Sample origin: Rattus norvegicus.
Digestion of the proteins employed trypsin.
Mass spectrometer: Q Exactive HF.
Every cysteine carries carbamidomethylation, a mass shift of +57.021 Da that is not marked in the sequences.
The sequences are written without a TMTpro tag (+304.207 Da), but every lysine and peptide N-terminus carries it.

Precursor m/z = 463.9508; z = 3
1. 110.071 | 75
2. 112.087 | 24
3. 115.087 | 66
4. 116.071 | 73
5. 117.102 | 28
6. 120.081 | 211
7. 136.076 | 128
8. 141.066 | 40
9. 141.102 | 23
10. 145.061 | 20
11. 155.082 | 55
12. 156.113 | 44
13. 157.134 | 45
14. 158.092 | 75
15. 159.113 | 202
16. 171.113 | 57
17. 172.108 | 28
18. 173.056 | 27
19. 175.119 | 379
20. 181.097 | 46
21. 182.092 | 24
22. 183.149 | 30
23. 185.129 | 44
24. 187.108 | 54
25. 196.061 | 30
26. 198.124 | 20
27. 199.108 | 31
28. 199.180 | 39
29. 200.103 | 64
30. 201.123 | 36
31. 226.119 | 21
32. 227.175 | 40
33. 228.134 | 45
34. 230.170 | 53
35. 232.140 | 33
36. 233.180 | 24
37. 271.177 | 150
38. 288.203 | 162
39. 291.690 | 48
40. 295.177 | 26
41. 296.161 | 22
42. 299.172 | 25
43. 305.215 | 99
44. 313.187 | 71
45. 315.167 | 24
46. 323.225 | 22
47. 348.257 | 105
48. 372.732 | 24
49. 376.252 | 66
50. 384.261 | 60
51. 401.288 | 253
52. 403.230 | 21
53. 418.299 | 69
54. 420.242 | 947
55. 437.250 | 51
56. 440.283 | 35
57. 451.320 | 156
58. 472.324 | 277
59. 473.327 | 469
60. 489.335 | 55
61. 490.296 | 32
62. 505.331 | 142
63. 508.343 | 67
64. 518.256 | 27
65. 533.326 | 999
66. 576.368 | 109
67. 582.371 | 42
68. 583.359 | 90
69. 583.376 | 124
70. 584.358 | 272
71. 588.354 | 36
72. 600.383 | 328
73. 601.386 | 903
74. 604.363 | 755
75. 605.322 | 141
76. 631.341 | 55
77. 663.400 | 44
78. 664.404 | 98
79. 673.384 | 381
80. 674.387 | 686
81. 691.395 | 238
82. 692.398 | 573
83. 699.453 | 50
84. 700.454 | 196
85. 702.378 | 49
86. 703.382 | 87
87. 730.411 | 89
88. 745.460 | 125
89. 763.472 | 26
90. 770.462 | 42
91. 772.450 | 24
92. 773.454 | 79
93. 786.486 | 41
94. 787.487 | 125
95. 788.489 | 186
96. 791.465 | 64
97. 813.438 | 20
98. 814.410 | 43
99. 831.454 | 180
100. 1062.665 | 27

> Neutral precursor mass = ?
Using (m/z − 1.00728) × 3, the mass is 1388.831 Da.

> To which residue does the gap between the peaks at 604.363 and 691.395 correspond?
Between the peaks lies a gap of 87.032, matching serine (S), for which the residue mass is 87.032.

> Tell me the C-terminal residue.
R (arginine).

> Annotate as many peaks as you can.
{"y1 +R": 175.119, "y2 +L": 288.203, "y3 +L": 401.288, "y4 +A": 472.324, "y5 +Q": 600.383, "y6 +V": 699.453, "y7 +S": 786.486, "b1 +D": 420.242, "b2 +L": 533.326, "b3 +A": 604.363, "b4 +S": 691.395, "y1-NH3": 158.092, "y2-NH3": 271.177, "y3-NH3": 384.261, "y5-NH3": 583.359, "b4-H2O": 673.384, "b5-H2O": 772.450, "a2": 505.331, "a3": 576.368, "a4": 663.400, "int(LA-CO)": 157.134, "int(SV-CO)": 159.113, "int(QA-CO)": 172.108, "int(LA)": 185.129, "int(SV)": 187.108, "int(LL-CO)": 199.180, "int(QA)": 200.103, "int(LL)": 227.175, "int(VQ)": 228.134, "int(VQA)": 299.172, "int(QAL)": 313.187, "int(SVQ)": 315.167, "immonium R-NH3": 112.087, "whole tag": 305.215}

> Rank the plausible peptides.
1. DLASVQALLR (secure)